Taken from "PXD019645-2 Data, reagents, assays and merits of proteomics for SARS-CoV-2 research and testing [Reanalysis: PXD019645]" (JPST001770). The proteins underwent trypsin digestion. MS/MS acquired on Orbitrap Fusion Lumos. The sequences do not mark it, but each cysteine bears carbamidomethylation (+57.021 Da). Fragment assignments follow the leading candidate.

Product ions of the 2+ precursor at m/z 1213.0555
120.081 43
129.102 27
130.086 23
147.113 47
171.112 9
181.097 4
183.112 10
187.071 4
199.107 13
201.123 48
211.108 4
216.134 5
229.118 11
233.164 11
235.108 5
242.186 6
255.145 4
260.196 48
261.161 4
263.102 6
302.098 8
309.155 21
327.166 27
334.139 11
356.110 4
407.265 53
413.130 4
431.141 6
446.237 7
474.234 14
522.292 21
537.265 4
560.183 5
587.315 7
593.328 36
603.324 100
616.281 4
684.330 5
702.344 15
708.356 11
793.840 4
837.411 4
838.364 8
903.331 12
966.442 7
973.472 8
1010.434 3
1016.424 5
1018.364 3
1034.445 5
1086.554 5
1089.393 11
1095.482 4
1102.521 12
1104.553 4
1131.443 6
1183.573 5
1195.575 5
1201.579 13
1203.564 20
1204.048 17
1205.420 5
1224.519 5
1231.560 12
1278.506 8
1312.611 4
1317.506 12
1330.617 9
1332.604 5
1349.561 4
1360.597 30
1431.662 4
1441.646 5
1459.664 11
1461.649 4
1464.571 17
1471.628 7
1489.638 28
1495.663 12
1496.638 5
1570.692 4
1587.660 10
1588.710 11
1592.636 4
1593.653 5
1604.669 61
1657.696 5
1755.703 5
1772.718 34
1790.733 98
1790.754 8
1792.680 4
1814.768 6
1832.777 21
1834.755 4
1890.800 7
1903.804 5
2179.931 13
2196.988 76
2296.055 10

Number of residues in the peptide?
Peptide length = 20 residues.

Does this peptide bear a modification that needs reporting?
No, there is none to report.

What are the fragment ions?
[(147.113, "y_1"), (260.196, "y_2"), (407.265, "y_3"), (522.292, "y_4"), (593.328, "y_5"), (708.356, "y_6"), (966.442, "y_8"), (1095.482, "y_9"), (1224.519, "y_10"), (1495.663, "y_12"), (2196.988, "y_18"), (2296.055, "y_19"), (229.118, "b_2"), (702.344, "b_6"), (1086.554, "b_9"), (1201.579, "b_10"), (1330.617, "b_11"), (1459.664, "b_12"), (1588.710, "b_13"), (1832.777, "b_15"), (1903.804, "b_16"), (129.102, "y_1-H2O"), (130.086, "y_1-NH3"), (242.186, "y_2-H2O"), (1593.653, "y_13-NH3"), (211.108, "b_2-H2O"), (537.265, "b_5-H2O"), (684.330, "b_6-H2O"), (1183.573, "b_10-H2O"), (1312.611, "b_11-H2O"), (1441.646, "b_12-H2O"), (1570.692, "b_13-H2O"), (1814.768, "b_15-H2O"), (201.123, "a_2"), (1204.048, "precursor-H2O 2+"), (171.112, "PT-CO internal"), (181.097, "PT-H2O internal"), (187.071, "DA internal"), (199.107, "PT internal"), (233.164, "FL-CO internal"), (235.108, "DF-CO internal"), (261.161, "FL internal"), (263.102, "DF internal"), (302.098, "DAD internal"), (309.155, "PTQ-H2O internal"), (327.166, "PTQ internal"), (334.139, "ADF internal"), (431.141, "EDAD internal"), (474.234, "PTQF internal"), (587.315, "PTQFL internal"), (120.081, "F immonium")]

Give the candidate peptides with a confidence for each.
EVPTQFLDRDEEEEDADFLK
Confidence: confident
Alternative assignments: none close

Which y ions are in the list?
y1, y2, y3, y4, y5, y6, y8, y9, y10, y12, y18 and y19.

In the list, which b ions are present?
b2, b6, b9, b10, b11, b12, b13, b15 and b16.